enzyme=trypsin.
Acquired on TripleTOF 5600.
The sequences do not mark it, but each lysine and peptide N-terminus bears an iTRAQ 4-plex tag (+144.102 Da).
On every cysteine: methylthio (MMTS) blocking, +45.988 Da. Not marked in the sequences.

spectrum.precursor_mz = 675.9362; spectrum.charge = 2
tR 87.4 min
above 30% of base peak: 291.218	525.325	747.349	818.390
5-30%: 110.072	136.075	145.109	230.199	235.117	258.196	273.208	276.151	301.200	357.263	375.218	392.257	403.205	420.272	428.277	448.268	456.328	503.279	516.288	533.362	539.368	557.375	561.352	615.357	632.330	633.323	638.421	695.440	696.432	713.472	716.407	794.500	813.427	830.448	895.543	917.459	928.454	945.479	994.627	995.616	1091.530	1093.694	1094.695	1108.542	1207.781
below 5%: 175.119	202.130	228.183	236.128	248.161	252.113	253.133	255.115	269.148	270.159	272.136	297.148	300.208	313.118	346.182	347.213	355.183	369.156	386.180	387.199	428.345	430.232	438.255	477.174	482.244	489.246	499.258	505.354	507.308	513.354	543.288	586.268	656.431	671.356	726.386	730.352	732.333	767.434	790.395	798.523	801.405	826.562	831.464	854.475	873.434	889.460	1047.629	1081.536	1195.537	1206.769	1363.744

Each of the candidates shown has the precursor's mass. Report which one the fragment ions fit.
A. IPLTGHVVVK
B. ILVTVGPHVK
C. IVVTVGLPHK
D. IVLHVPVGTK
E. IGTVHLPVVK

IVVTVGLPHK, choice C.

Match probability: 99%
Peak labels: {"110.072": "H immonium", "145.109": "cleaved tag", "230.199": "a(1)", "258.196": "b(1)", "273.208": "y(1)-H2O", "291.218": "y(1)", "357.263": "b(2)", "428.277": "y(2)", "428.345": "a(3)", "456.328": "b(3)", "525.325": "y(3)", "539.368": "b(4)-H2O", "557.375": "b(4)", "638.421": "y(4)", "695.440": "y(5)", "713.472": "b(6)", "794.500": "y(6)", "826.562": "b(7)", "895.543": "y(7)", "994.627": "y(8)", "1093.694": "y(9)"}
Likely co-fragmented peptide: MVQEDAVYDNTVLGGNR/3 at m/z 675.66, with y(1) 175.119, b(2) 375.218, y(4) 403.205, b(3) 503.279, y(6) 615.357, y(7) 716.407, b(5) 747.349, b(6) 818.390, y(8) 830.448, b(7) 917.459, y(9) 945.479, y(10) 1108.542